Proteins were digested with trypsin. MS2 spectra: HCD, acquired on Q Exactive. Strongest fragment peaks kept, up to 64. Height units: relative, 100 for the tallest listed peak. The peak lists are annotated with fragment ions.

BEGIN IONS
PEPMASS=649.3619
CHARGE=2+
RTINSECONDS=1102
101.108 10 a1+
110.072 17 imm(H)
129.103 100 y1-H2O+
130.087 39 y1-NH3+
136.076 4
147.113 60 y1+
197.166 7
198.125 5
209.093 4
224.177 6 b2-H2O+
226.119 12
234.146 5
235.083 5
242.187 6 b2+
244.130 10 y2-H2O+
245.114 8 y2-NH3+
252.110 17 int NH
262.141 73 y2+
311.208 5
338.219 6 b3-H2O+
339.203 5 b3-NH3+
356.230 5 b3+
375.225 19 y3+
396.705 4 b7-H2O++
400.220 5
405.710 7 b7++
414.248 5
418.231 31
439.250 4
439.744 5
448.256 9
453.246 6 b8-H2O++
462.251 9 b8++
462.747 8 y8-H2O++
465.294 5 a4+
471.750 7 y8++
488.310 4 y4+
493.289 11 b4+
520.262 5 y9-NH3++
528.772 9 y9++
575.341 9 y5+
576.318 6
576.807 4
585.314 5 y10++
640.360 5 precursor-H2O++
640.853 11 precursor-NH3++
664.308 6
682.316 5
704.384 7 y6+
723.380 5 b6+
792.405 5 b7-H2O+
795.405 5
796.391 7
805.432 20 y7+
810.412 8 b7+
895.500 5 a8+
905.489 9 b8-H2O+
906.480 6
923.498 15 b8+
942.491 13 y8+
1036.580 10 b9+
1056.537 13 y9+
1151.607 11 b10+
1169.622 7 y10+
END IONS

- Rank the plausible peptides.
  1. KLNHTESLLDK	firm

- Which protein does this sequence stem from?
  YfdX protein (KsCSTR_24880, A0A2C9CLM3, Kuenenia stuttgartiensis), residues 202 to 212 (shared; other genes: 1).